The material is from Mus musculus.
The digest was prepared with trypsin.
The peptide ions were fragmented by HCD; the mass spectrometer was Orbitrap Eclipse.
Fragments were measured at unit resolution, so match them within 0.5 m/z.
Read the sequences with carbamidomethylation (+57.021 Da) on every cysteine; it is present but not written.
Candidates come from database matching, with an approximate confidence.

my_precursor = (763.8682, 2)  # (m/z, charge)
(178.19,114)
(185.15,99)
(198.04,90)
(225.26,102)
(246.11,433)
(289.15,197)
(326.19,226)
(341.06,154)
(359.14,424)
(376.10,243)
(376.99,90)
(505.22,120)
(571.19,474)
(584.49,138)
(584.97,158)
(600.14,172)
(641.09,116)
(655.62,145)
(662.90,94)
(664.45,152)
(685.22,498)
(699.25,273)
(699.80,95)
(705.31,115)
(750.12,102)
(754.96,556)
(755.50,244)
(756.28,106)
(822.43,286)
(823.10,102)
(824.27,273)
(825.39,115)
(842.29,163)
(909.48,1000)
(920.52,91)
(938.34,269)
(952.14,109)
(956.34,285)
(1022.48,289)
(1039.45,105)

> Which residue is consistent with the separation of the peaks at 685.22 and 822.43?
That is a gap of 137.21, so it matches histidine (H) (residue mass 137.06).

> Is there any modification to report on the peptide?
No modifications to list.

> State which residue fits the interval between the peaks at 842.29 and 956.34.
Peak-to-peak difference 114.05; matches asparagine (N), residue mass 114.04.

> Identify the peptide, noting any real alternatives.
ESCQISHNPDIVK
Reliability: 0.99

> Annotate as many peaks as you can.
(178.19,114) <unknown>
(185.15,99) <unknown>
(198.04,90) <unknown>
(225.26,102) <unknown>
(246.11,433) <y2>
(289.15,197) <unknown>
(326.19,226) <unknown>
(341.06,154) <y3-H2O>
(359.14,424) <y3>
(376.10,243) <unknown>
(376.99,90) <unknown>
(505.22,120) <b4>
(571.19,474) <y5>
(584.49,138) <unknown>
(584.97,158) <unknown>
(600.14,172) <b5-H2O>
(641.09,116) <unknown>
(655.62,145) <unknown>
(662.90,94) <unknown>
(664.45,152) <unknown>
(685.22,498) <y6>
(699.25,273) <y12++>
(699.80,95) <unknown>
(705.31,115) <b6>
(750.12,102) <unknown>
(754.96,556) <p-H2O++>
(755.50,244) <unknown>
(756.28,106) <unknown>
(822.43,286) <y7>
(823.10,102) <unknown>
(824.27,273) <b7-H2O>
(825.39,115) <b7-H2O isotope>
(842.29,163) <b7>
(909.48,1000) <y8>
(920.52,91) <unknown>
(938.34,269) <b8-H2O>
(952.14,109) <unknown>
(956.34,285) <b8>
(1022.48,289) <y9>
(1039.45,105) <unknown>

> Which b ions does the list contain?
b4, b6, b7 and b8.

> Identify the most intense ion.
m/z 909.48 is labelled y8, which refers to the last 8 residues (SHNPDIVK), charge 1+.

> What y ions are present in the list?
y2, y3, y5, y6, y7, y8, y9 and y12.

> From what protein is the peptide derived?
Cordon-bleu protein-like 1 (Cobll1, Q3UMF0), residues 265 to 277.